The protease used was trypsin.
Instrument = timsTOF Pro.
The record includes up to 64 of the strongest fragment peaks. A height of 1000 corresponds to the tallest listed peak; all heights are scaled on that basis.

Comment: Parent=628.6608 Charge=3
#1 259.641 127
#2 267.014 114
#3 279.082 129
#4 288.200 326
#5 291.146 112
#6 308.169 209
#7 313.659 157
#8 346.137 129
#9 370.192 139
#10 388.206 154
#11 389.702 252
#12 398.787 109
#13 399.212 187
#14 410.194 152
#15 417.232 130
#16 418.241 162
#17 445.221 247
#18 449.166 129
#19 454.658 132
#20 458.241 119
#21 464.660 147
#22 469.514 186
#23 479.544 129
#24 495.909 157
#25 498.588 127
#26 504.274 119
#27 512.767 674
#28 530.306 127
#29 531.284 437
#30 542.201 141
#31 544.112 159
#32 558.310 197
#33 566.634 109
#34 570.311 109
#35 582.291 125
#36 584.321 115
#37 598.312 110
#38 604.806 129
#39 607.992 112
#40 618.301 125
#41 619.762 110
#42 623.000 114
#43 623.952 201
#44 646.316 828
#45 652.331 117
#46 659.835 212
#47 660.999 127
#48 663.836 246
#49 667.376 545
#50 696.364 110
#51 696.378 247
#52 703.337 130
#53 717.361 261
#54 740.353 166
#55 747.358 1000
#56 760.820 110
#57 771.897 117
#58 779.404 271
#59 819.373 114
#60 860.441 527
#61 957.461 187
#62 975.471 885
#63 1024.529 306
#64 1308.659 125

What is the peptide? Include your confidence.
1. GLHHLHTIDLTDNELR - 0.99

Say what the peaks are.
ion	m/z
y2+	288.200
b3+	308.169
int. LHH	388.206
b7-H2O++	389.702
b9++	512.767
y4+	531.284
b5+	558.310
y5+	646.316
y11++	663.836
y6+	747.358
y7+	860.441
y8-H2O+	957.461
y8+	975.471
b9+	1024.529
y11-H2O+	1308.659

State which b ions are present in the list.
b3, b5 and b9.